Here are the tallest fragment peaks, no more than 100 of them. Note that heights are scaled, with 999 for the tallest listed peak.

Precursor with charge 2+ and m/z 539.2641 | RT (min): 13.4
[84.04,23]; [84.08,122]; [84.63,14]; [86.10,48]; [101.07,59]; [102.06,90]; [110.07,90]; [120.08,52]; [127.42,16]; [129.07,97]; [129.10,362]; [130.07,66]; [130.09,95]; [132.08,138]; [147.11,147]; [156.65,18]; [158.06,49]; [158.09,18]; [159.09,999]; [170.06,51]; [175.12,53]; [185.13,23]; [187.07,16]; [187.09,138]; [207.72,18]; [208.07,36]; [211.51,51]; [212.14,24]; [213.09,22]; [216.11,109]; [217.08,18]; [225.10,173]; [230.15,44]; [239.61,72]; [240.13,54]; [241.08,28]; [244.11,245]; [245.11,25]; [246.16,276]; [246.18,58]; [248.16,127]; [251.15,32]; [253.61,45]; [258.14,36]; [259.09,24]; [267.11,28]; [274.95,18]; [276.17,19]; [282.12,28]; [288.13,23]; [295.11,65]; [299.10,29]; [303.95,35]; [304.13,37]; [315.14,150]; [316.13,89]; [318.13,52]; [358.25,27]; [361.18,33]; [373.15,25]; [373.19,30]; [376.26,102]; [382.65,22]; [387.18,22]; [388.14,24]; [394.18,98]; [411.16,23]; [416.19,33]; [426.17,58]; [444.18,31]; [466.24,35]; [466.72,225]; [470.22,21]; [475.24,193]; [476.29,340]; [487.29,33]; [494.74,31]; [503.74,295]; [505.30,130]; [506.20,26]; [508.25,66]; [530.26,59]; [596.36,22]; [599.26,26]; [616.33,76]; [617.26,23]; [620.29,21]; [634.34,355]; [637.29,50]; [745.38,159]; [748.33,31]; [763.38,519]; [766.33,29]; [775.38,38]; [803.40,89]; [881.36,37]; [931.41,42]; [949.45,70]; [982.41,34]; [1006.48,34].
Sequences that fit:
  AGWEEEKTK (99%)
Modified residues: none; Theoretical neutral mass: 1076.5138 Da; Bond coverage: 8 of 8; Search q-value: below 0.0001; Organism: Mus musculus; Precursor neutral mass: 1076.514 Da
Annotated peaks:
  147.11 y1
  248.16 y2
  376.26 y3
  505.30 y4
  634.34 y5
  763.38 y6
  949.45 y7
  475.24 y7++
  1006.48 y8
  503.74 y8++
  129.07 b2
  315.14 b3
  444.18 b4
  931.41 b8
  129.10 y1-H2O
  130.09 y1-NH3
  230.15 y2-H2O
  358.25 y3-H2O
  487.29 y4-H2O
  616.33 y5-H2O
  745.38 y6-H2O
  373.19 y6-H2O++
  466.72 y7-NH3++
  494.74 y8-H2O++
  101.07 a2
  416.19 a4
  530.26 precursor-H2O++
  216.11 int GW-CO
  240.13 int EK-H2O
  241.08 int EE-H2O
  244.11 int GW
  258.14 int EK
  259.09 int EE
  288.13 int WE-CO
  316.13 int WE
  388.14 int EEE
  84.04 imm(E-H2O)
  84.08 imm(K-NH3)
  102.06 imm(E)
  159.09 imm(W)

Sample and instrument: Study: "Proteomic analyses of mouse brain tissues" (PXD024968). Organism(s): Mus musculus. Digestion of the proteins employed trypsin. Spectra from Q Exactive HF, fragmentation method HCD.